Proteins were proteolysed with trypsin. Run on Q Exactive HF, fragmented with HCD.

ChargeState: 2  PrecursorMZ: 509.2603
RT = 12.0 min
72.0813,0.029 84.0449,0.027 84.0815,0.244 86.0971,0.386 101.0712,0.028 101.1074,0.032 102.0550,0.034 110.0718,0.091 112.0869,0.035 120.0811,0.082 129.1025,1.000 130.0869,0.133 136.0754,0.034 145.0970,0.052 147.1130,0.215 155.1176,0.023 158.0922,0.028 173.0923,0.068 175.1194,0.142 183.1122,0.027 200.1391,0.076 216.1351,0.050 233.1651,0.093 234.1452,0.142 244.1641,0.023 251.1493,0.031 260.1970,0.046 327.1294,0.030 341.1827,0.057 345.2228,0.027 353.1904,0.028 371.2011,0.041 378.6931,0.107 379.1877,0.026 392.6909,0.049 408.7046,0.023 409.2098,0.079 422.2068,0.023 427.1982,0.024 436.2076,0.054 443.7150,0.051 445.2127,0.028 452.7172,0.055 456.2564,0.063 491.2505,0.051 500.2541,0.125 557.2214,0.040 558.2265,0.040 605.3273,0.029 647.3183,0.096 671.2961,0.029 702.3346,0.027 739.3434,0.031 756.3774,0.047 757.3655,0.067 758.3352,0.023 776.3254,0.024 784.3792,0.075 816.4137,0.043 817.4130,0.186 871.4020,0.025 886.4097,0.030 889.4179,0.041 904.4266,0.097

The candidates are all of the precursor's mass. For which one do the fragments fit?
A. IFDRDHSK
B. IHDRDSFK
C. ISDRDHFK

The answer is A. Matches among the b and y ions: 12 for A, 6 for B and 5 for C.

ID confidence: 95%
Explained peaks:
m/z 84.0815: immonium K-NH3
m/z 86.0971: immonium L/I
m/z 101.1074: immonium K
m/z 110.0718: immonium H
m/z 112.0869: immonium R-NH3
m/z 120.0811: immonium F
m/z 129.1025: y1-H2O
m/z 130.0869: y1-NH3
m/z 147.1130: y1
m/z 216.1351: y2-H2O
m/z 233.1651: a2
m/z 234.1452: y2
m/z 353.1904: y3-H2O
m/z 371.2011: y3
m/z 379.1877: y6++
m/z 392.6909: b6++
m/z 427.1982: b7-H2O++
m/z 436.2076: b7++
m/z 443.7150: y7-H2O++
m/z 452.7172: y7++
m/z 500.2541: parent-H2O++
m/z 647.3183: b5
m/z 739.3434: y6-H2O
m/z 756.3774: a6
m/z 757.3655: y6
m/z 784.3792: b6
m/z 871.4020: b7
m/z 886.4097: y7-H2O
m/z 904.4266: y7